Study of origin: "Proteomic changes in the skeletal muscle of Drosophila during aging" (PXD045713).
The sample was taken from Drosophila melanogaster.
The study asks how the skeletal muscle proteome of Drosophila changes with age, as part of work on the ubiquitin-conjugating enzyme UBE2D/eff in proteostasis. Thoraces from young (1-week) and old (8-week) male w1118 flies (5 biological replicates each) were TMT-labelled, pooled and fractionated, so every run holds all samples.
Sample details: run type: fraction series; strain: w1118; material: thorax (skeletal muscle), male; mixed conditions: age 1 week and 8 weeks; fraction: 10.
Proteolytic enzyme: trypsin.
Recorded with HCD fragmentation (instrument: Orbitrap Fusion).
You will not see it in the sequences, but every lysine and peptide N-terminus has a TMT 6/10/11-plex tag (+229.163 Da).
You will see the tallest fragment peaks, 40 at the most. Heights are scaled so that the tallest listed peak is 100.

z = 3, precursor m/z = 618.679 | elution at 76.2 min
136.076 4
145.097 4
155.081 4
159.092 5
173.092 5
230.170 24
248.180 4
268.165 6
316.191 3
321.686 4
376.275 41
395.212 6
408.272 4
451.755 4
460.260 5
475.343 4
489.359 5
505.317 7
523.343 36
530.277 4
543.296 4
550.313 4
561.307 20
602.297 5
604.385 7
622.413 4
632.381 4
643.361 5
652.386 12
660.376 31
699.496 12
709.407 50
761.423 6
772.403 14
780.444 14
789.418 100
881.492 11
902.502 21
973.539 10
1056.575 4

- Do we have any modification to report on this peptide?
  No modifications to list.

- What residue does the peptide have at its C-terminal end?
  Lysine, i.e. K.

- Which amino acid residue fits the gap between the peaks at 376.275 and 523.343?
  For a gap of 147.068, the match is phenylalanine (F), with residue mass 147.068.

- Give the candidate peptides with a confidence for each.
  TETVELATAGEFK
Estimated probability: 99%

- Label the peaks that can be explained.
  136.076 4 none
145.097 4 internal-AT-CO
155.081 4 internal-AT-H2O
159.092 5 none
173.092 5 internal-AT
230.170 24 intact tag
248.180 4 none
268.165 6 none
316.191 3 none
321.686 4 none
376.275 41 y1
395.212 6 none
408.272 4 none
451.755 4 none
460.260 5 b2
475.343 4 none
489.359 5 none
505.317 7 none
523.343 36 y2
530.277 4 none
543.296 4 b3-H2O
550.313 4 none
561.307 20 b3
602.297 5 none
604.385 7 none
622.413 4 none
632.381 4 a4
643.361 5 none
652.386 12 y3
660.376 31 b4
699.496 12 none
709.407 50 y4
761.423 6 a5
772.403 14 none
780.444 14 y5
789.418 100 b5
881.492 11 y6
902.502 21 b6
973.539 10 b7
1056.575 4 b8-H2O

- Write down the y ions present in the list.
  y1, y2, y3, y4, y5 and y6.

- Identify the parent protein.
  TEP1-F (Tep4, M9PDR0), residues 71 to 83 (shared; other genes: 1).

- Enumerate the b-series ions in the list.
  b2, b3, b4, b5, b6 and b7.